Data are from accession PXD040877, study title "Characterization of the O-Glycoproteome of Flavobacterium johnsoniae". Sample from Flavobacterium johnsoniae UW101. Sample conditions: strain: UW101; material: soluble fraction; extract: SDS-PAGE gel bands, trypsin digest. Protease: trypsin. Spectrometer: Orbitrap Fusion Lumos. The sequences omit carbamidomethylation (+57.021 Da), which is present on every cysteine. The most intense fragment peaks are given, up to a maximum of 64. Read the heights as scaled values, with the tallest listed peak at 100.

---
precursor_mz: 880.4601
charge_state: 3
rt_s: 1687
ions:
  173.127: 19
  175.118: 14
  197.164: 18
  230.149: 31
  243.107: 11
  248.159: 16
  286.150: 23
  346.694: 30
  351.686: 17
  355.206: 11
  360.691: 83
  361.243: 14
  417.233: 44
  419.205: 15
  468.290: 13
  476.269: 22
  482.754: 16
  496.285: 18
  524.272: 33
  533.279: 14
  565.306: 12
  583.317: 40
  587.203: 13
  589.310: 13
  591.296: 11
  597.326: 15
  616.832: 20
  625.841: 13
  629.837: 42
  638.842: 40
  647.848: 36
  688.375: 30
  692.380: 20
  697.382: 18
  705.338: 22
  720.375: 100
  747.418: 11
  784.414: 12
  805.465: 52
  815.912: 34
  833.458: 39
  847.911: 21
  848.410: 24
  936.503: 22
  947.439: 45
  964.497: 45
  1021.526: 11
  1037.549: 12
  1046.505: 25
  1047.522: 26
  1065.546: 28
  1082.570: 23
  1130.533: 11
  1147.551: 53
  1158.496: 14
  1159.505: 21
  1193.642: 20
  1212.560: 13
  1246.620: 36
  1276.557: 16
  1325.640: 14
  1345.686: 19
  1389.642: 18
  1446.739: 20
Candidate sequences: {"REPISHIMTKTVVTVNQNDDLTK": 0.99}
PTMs: none | Chemical formula: C112H191N33O38S | Bond coverage: 18 of 22 | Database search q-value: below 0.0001 | Protein: CBS domain containing protein (Fjoh_1068, A5FL09) | Species: Flavobacterium johnsoniae
Peak labels:
y2-18	230.149
internal-NQ	243.107
y2	248.159
b2	286.150
b6-18(2+)	351.686
a3	355.206
b6(2+)	360.691
y3	361.243
b7(2+)	417.233
a4	468.290
y4	476.269
b8(2+)	482.754
b4	496.285
b9-18(2+)	524.272
b9(2+)	533.279
b5-18	565.306
b5	583.317
y5	591.296
b10(2+)	597.326
b11-18(2+)	638.842
b11(2+)	647.848
b12-18(2+)	688.375
a6	692.380
b12(2+)	697.382
y6	705.338
b6	720.375
a7	805.465
b7	833.458
a8	936.503
y8	947.439
b8	964.497
a9	1037.549
y9	1046.505
b9	1065.546
y10-17	1130.533
y10	1147.551
b10	1193.642
y11	1246.620
y12	1345.686
y13	1446.739